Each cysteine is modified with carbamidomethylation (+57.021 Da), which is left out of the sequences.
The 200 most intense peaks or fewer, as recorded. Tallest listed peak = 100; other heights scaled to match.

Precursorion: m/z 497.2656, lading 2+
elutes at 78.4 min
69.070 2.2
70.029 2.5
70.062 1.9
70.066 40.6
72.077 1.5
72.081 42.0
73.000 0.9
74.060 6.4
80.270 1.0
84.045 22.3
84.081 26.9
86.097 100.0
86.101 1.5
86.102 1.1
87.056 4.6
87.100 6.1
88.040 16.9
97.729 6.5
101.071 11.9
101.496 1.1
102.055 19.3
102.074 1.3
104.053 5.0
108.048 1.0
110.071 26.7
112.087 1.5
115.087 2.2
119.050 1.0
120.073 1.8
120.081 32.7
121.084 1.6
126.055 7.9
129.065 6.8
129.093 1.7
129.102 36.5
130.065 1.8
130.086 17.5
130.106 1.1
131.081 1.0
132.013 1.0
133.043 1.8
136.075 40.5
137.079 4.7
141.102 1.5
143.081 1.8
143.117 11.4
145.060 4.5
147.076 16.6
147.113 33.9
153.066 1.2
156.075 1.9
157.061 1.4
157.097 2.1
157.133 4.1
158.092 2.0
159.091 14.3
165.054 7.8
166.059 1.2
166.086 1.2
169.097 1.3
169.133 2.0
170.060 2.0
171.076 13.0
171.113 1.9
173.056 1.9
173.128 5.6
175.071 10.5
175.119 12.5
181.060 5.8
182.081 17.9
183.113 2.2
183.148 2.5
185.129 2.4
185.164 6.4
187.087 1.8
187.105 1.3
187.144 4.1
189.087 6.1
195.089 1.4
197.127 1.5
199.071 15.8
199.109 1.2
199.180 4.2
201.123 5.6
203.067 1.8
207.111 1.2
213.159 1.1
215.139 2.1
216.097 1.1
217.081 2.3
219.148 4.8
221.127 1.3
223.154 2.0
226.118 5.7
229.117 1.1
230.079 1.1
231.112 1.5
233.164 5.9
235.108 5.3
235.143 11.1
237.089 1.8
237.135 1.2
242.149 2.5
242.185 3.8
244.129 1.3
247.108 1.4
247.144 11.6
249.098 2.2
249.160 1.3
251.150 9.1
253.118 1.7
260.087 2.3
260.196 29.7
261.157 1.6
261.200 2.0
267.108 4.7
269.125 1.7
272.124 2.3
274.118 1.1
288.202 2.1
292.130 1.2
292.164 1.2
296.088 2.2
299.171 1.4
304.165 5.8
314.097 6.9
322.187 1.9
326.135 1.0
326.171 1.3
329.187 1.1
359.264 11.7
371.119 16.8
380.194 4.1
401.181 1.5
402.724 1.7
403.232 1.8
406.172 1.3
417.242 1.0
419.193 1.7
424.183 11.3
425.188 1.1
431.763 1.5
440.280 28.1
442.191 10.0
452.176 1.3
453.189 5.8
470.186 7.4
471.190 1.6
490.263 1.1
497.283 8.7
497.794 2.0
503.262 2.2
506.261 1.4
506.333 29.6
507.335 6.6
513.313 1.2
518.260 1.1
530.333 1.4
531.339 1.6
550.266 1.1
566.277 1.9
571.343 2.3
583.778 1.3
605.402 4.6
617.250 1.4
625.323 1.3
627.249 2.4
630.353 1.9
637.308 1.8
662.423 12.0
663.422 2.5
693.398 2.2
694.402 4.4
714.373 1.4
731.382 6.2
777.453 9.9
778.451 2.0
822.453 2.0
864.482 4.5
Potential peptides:
1) ESDGVFVLK (firm, 99%)
PTMs: none
Calculated mass: 992.5179 Da
Error: -1.2 ppm
Matched intensity: 47%
Bond coverage: 8 of 8
Protein match: Immunoglobulin superfamily member 3 (Igsf3, Q6ZQA6)
Neutral mass: 992.517 Da
Annotated peaks: 147.113 y1 | 260.196 y2 | 359.264 y3 | 506.333 y4 | 605.402 y5 | 662.423 y6 | 777.453 y7 | 864.482 y8 | 217.081 b2 | 129.102 y1-H2O | 130.086 y1-NH3 | 242.185 y2-H2O | 199.071 b2-H2O | 314.097 b3-H2O | 371.119 b4-H2O | 470.186 b5-H2O | 617.250 b6-H2O | 102.055 a1 | 189.087 a2 | 260.087 internal SDG | 272.124 internal DGV | 304.165 internal GVF | 403.232 internal GVFV | 419.193 internal DGVF | 72.081 Imm-V | 84.045 Imm-E-H2O | 84.081 Imm-K-NH3 | 86.097 Imm-L/I | 88.040 Imm-D | 120.081 Imm-F | 121.084 Imm-F iso1 | 130.106 y1-H2O iso1 | 261.200 y2 iso1 | 471.190 b5-H2O iso1 | 507.335 y4 iso1 | 663.422 y6 iso1 | 778.451 y7 iso1

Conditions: Sample source (organism): Mus musculus. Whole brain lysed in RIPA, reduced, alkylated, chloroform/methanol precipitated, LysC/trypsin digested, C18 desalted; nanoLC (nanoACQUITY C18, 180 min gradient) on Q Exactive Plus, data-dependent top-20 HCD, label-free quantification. Digestion of the proteins employed trypsin. The spectra come from Q Exactive Plus, and fragmentation was by HCD.